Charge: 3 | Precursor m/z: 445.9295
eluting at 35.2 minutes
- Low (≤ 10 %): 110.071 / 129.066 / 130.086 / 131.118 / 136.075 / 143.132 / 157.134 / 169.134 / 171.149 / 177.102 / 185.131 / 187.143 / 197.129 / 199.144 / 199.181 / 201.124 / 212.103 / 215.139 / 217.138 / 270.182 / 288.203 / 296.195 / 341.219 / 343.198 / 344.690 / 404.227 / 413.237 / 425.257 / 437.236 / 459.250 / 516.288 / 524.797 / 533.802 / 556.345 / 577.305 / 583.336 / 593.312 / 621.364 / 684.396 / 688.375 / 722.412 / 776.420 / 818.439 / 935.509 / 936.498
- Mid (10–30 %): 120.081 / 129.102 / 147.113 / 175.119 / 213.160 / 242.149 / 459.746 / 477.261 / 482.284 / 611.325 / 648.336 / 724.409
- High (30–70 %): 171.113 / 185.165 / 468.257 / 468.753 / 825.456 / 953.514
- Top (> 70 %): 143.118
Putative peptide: AVVIQTLEGHLR 0.99
Mods: none
Formula: C59H102N18O17
Calculated monoisotopic mass: 1334.7670 Da
Precursor error: -0.3 ppm
Backbone bonds with an ion: 10 of 11
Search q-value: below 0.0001
Observed mass: 1334.767 Da
Order taken from the database: A1-V2
Fragment assignments: imm H (110.071) | a2 (143.118) | b2 (171.113) | internal VV-CO (171.149) | y1 (175.119) | internal VI-CO (185.165) | internal TL-CO (187.143) | internal TL-H2O (197.129) | internal VV (199.144) | internal VI (213.160) | internal TL (215.139) | internal IQ (242.149) | b3 (270.182) | y2 (288.203) | internal VIQ (341.219) | internal IQT (343.198) | y7-H2O^2 (404.227) | y7^2 (413.237) | y3 (425.257) | y8-H2O^2 (468.257) | y8-NH3^2 (468.753) | y8^2 (477.261) | y4 (482.284) | b10^2 (524.797) | y9^2 (533.802) | y10^2 (583.336) | y5-H2O (593.312) | y5 (611.325) | y6 (724.409) | y7 (825.456) | y8-H2O (935.509) | y8-NH3 (936.498) | y8 (953.514)

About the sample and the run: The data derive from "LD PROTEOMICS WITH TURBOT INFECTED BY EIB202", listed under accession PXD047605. The sample was sourced from Scophthalmus maximus. Protease: trypsin. For these measurements the instrument was Q Exactive HF and fragmentation was done by HCD.